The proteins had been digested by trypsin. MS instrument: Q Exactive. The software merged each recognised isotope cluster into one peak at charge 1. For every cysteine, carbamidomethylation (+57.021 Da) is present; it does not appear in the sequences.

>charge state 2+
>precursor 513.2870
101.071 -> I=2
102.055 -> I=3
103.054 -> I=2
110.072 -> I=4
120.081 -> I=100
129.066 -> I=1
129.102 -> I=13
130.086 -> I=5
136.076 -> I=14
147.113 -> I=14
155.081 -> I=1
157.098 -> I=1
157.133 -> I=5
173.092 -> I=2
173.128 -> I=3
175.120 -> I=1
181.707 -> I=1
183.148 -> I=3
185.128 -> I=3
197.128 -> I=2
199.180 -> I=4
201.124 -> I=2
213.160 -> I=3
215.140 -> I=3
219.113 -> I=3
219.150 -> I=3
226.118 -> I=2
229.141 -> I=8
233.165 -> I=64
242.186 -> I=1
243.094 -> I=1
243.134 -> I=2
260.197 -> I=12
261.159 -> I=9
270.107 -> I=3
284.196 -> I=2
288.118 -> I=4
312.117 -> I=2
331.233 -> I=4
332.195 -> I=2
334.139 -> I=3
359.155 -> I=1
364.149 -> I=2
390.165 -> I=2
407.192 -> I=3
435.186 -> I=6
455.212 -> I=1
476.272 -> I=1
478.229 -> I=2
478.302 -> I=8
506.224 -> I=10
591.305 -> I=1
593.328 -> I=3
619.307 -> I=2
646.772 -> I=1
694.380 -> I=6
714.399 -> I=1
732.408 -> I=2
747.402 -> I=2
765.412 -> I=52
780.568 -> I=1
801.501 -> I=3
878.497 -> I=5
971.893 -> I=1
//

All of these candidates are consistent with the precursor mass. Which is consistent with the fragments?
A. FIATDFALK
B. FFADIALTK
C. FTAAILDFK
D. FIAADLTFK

Best fit: A
Ion types: b and y; matched: 10 for A, 2 for B, 2 for C and 6 for D.

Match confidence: secure
Assignments: 120.081: imm(F); 129.102: y(1)-H2O; 130.086: y(1)-NH3; 147.113: y(1); 155.081: internal-AT-H2O; 157.133: internal-IA-CO; 173.092: internal-AT; 185.128: internal-IA; 219.113: internal-FA; 233.165: a(2); 242.186: y(2)-H2O; 260.197: y(2); 261.159: b(2); 270.107: internal-ATD-H2O; 288.118: internal-ATD; 331.233: y(3); 332.195: b(3); 334.139: internal-DFA; 364.149: internal-TDF; 435.186: internal-ATDF; 478.302: y(4); 593.328: y(5); 694.380: y(6); 747.402: y(7)-H2O; 765.412: y(7); 878.497: y(8)